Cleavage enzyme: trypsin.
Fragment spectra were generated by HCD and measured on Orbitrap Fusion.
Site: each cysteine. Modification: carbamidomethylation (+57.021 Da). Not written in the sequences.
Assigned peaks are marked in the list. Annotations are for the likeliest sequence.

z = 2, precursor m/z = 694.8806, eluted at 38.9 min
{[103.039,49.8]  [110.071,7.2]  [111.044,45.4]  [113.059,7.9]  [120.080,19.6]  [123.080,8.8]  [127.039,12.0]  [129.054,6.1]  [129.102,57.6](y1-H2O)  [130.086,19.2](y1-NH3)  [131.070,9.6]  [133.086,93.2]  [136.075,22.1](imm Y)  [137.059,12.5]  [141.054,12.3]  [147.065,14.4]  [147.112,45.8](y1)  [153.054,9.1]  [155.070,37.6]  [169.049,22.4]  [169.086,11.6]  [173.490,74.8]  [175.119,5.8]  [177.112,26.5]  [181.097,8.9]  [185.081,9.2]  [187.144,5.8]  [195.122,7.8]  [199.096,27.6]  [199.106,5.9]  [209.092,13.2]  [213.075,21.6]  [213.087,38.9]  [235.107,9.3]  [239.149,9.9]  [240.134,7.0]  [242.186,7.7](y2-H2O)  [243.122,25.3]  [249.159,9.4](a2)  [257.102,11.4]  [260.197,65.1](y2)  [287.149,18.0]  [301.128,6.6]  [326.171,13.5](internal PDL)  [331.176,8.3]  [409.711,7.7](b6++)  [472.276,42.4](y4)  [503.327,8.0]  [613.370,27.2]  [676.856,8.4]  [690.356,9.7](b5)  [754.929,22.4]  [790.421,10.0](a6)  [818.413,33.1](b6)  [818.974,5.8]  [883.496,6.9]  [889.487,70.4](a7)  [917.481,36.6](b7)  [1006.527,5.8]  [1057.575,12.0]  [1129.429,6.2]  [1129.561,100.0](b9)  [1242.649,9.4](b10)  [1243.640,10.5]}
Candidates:
  YLREQQVPDLK [0.99]
Chemical formula: C62H101N17O19; Calculated monoisotopic mass: 1387.7460 Da; Share of listed intensity explained: 40%; Bonds covered: 5 of 10; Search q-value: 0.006; Peptide ends: one end was not made by the enzyme